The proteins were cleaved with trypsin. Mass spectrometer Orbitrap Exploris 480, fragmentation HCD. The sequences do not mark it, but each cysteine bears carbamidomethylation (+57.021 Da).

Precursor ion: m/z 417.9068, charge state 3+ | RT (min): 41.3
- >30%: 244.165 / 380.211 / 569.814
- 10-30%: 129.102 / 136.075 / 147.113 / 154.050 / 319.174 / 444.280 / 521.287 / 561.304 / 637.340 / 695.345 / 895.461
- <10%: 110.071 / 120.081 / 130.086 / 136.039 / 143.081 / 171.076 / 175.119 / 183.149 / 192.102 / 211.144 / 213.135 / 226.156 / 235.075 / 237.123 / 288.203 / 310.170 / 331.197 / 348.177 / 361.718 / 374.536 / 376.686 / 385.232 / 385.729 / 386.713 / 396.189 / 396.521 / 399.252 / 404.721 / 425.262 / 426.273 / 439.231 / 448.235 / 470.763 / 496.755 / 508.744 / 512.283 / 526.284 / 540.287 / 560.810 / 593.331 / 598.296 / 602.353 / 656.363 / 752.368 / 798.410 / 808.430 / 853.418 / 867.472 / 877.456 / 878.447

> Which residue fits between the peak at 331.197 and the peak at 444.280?
The residue mass of leucine or isoleucine (L/I) is 113.084, which matches the gap of 113.083.

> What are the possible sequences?
* IPTRQPDLSPK, 0.99

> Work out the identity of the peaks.
147.11 = y1, 244.17 = y2, 331.20 = y3, 444.28 = y4, 656.36 = y6, 470.76 = y8^2, 521.29 = y9^2, 569.81 = y10^2, 380.21 = y10^3, 211.14 = b2, 808.43 = b7, 404.72 = b7^2, 129.10 = y1-H2O, 130.09 = y1-NH3, 226.16 = y2-H2O, 426.27 = y4-H2O, 512.28 = y9-H2O^2, 560.81 = y10-H2O^2, 561.30 = y10-NH3^2, 183.15 = a2, 695.35 = internal PTRQPD
Apparently also in the isolation window: SM[Oxidation]YTDPDHLR, 3+, precursor 417.52. Ions: 175.12 = y1, 235.08 = b2, 288.20 = y2, 425.26 = y3, 540.29 = y4, 637.34 = y5, 752.37 = y6, 853.42 = y7